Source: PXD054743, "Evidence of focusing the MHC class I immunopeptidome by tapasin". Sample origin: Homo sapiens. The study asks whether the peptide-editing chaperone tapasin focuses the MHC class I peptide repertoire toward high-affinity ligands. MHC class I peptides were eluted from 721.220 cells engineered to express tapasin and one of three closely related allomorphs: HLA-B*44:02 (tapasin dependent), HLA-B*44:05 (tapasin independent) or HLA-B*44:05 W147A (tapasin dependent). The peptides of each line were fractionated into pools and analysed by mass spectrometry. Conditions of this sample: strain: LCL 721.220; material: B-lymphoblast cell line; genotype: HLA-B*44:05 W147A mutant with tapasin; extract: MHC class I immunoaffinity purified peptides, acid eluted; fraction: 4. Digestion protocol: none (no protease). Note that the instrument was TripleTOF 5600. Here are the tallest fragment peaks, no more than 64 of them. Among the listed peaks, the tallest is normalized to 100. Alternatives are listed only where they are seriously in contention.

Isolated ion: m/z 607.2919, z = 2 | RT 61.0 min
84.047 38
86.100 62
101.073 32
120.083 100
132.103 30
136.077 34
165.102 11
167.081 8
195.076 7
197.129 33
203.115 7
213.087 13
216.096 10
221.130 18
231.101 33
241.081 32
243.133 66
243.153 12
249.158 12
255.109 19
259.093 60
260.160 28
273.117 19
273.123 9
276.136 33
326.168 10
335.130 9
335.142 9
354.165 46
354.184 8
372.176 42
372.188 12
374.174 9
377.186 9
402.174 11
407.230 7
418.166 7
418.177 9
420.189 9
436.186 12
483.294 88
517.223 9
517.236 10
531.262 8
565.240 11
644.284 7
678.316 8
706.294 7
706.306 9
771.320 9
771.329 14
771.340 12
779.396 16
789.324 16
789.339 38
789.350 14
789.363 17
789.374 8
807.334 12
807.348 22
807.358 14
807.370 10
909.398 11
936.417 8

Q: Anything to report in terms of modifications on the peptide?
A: None to report.

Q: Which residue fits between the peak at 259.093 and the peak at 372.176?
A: The gap amounts to 113.083; the matching residue is leucine or isoleucine (L/I) at residue mass 113.084.

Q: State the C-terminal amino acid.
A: Leucine or isoleucine, symbol L/I.

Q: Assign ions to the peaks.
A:
132.103	y(1) +L
260.160	y(2) +Q
407.230	y(3) +F
259.093	b(2) +EE
372.176	b(3) +L
706.306	b(6) +YGN
807.348	b(7) +T
243.133	y(2)-NH3
241.081	b(2)-H2O
354.165	b(3)-H2O
517.223	b(4)-H2O
789.339	b(7)-H2O
936.417	b(8)-H2O
231.101	a(2)
678.316	a(6)
216.096	NT internal
255.109	GNT-H2O internal
273.117	GNT internal
276.136	FQ internal
335.130	YGN internal
377.186	TFQ internal
420.189	GNTF internal
436.186	YGNT internal
84.047	immonium E-H2O
101.073	immonium Q
120.083	immonium F
136.077	immonium Y

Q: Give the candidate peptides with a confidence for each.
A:
1) EELYGNTFQL: 99%

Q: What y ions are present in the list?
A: y1, y2 and y3.

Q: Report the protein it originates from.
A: Pumilio homolog 3 (PUM3, Q15397), residues 273 to 282.

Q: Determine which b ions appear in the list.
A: b2, b3, b6 and b7.

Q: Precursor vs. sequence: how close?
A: A theoretical m/z of 607.2904 puts the error at +2.5 ppm.